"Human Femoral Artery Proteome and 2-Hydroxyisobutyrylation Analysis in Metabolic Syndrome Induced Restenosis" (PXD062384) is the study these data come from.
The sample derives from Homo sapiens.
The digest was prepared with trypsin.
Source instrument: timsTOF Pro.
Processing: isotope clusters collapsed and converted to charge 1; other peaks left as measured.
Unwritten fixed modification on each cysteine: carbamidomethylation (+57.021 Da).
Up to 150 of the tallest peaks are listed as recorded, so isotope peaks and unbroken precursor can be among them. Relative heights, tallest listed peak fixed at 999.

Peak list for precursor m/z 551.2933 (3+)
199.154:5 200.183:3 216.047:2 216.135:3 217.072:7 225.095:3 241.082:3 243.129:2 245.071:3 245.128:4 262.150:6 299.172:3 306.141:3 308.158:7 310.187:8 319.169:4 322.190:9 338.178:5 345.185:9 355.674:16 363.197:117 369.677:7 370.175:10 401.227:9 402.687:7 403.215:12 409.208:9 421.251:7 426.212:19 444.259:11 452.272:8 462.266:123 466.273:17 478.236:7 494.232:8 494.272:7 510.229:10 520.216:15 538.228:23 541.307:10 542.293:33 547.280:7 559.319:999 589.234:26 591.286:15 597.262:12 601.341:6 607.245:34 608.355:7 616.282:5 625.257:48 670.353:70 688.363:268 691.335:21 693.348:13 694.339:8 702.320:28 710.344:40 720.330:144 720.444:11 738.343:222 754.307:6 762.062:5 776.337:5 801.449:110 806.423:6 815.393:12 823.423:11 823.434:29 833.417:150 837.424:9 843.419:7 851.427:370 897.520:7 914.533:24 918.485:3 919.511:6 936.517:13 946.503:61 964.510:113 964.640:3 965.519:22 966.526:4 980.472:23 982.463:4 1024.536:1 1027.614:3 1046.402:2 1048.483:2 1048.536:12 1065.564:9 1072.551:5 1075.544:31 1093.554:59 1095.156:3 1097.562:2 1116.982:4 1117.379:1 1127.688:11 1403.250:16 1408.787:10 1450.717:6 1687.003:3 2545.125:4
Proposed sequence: EN[+0.9840]GVHSLIIEPVTSR (prob. 90%)
Mods: deamidation on N2; Elemental formula: C71H118N20O25; Theoretical neutral mass: 1650.8577 Da; Precursor mass error: +0.2 ppm; Bonds covered: 9 of 14; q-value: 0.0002; Protein match: Palladin (PALLD, Q8WX93); Residues: 1187-1201; Taxon: Homo sapiens; Measured neutral mass: 1650.858 Da
Peak annotations: y2 262.150; y3 363.197; y4 462.266; y5 559.319; y6 688.363; y7 801.449; y7++ 401.227; y8 914.533; y9 1027.614; b5 538.228; b6 625.257; b7 738.343; b7++ 369.677; b8 851.427; b8++ 426.212; b9 964.510; b10 1093.554; b10++ 547.280; y3-H2O 345.185; y4-H2O 444.259; y5-H2O 541.307; y5-NH3 542.293; y6-H2O 670.353; b5-H2O 520.216; b6-H2O 607.245; b7-H2O 720.330; b8-H2O 833.417; b9-H2O 946.503; b10-H2O 1075.544; a5 510.229; a6 597.262; a7 710.344; a8 823.434; a9 936.517; a10 1065.564; b9 isotope 965.519; b9 2nd isotope 966.526